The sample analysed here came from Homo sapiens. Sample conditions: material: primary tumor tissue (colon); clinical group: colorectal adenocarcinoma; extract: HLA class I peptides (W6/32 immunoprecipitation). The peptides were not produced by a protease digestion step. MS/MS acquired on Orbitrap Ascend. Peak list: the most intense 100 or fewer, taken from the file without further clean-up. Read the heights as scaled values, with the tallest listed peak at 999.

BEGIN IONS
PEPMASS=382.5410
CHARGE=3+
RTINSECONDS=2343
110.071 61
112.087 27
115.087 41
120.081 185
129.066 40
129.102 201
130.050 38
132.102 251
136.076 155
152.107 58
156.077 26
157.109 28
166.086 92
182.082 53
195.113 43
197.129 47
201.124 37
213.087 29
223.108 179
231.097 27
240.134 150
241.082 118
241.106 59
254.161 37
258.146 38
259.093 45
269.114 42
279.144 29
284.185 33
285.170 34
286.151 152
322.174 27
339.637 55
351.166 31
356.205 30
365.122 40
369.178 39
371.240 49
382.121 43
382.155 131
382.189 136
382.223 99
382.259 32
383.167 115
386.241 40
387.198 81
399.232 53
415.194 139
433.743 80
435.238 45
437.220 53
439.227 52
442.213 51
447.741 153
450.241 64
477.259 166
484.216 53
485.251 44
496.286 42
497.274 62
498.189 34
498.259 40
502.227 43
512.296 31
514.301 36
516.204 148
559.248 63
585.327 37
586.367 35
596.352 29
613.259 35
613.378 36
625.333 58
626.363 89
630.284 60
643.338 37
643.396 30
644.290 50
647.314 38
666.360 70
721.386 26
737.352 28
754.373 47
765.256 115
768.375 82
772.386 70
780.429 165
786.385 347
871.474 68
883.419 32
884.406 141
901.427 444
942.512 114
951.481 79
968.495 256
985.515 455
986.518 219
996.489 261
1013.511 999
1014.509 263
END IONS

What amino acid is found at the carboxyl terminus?
L/I (leucine or isoleucine).

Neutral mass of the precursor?
1144.601 Da [(m/z − 1.00728) × 3].

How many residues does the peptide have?
A total of 9 residues.

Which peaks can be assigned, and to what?
132.102 y1, 258.146 b2, 386.241 b3, 514.301 b4, 643.338 b5, 322.174 b5++, 772.386 b6, 901.427 b7, 240.134 b2-H2O, 496.286 b4-H2O, 497.274 b4-NH3, 625.333 b5-H2O, 754.373 b6-H2O, 883.419 b7-H2O, 884.406 b7-NH3, 442.213 b7-H2O++

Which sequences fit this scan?
KEKQEEELL (high, 99%)

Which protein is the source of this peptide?
Terminal uridylyltransferase 7 (TUT7, Q5VYS8), residues 273 to 281.

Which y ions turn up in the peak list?
y1.

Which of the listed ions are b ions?
b2, b3, b4, b5, b6 and b7.

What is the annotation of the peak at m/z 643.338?
That peak, m/z 643.338, is b5: the first 5 residues (KEKQE), charge 1+.